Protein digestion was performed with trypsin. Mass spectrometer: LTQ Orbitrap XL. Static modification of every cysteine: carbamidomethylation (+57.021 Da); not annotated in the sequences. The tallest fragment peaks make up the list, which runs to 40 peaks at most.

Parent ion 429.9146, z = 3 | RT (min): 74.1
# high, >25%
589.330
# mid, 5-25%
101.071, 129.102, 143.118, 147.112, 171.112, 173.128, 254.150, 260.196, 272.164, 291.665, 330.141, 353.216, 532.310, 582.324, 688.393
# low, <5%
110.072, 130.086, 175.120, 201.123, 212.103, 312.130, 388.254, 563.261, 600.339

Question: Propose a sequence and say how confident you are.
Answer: VATVQTVGGSGALK - 99%

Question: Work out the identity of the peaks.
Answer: Q immonium = 101.071, y1-H2O+ = 129.102, y1-NH3+ = 130.086, a2+ = 143.118, y1+ = 147.112, b2+ = 171.112, internal-TV-CO = 173.128, internal-TV = 201.123, b3-H2O+ = 254.150, y2+ = 260.196, b3+ = 272.164, b4-H2O+ = 353.216, y4+ = 388.254, y6+ = 532.310, b6-H2O+ = 582.324, y7+ = 589.330, b6+ = 600.339, y8+ = 688.393

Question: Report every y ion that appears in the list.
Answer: y1, y2, y4, y6, y7 and y8.

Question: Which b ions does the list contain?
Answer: b2, b3 and b6.